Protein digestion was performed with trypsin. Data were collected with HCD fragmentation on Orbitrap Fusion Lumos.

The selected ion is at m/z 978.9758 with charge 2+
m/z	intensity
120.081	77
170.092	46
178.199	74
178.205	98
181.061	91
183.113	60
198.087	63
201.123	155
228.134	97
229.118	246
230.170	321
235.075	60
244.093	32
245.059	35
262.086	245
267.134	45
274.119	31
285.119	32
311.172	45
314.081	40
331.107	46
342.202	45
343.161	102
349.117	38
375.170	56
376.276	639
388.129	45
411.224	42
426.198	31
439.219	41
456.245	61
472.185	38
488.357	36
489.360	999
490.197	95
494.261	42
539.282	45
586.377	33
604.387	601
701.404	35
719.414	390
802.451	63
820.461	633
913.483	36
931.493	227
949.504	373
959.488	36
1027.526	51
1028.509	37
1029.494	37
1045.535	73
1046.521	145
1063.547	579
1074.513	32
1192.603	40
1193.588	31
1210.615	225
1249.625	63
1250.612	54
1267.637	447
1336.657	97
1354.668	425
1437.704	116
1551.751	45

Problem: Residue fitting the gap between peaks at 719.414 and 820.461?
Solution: gap=101.047; residue=threonine (T); residue mass=101.048

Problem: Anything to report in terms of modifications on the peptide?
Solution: Yes; oxidation on M5 and a TMT 6/10/11-plex tag on K15.

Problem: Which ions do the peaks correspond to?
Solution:
y1 +K[TMT6plex]	376.276
y2 +L	489.360
y3 +D	604.387
y4 +D	719.414
y5 +T	820.461
y6 +E	949.504
y7 +N	1063.547
y8 +F	1210.615
y9 +G	1267.637
y10 +S	1354.668
b2 +ID	229.118
b3 +I	342.202
b4 +N	456.245
y3-H2O	586.377
y4-H2O	701.404
y5-H2O	802.451
y6-H2O	931.493
y7-H2O	1045.535
y7-NH3	1046.521
y8-H2O	1192.603
y8-NH3	1193.588
y9-H2O	1249.625
y9-NH3	1250.612
y10-H2O	1336.657
y11-CH4SO	1437.704
y12-CH4SO	1551.751
b4-NH3	439.219
b5-CH4SO	539.282
a2	201.123
internal IN	228.134
internal M[Oxidation]S	235.075
internal NE	244.093
internal NM[Oxidation]	262.086
internal NM[Oxidation]S-H2O	331.107
internal DIN	343.161
internal NM[Oxidation]S	349.117
internal INM[Oxidation]	375.170
internal DINM[Oxidation]	490.197
immonium F	120.081
intact tag	230.170

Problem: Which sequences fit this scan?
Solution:
* IDINM[Oxidation]SGFNETDDLK[TMT6plex]	very high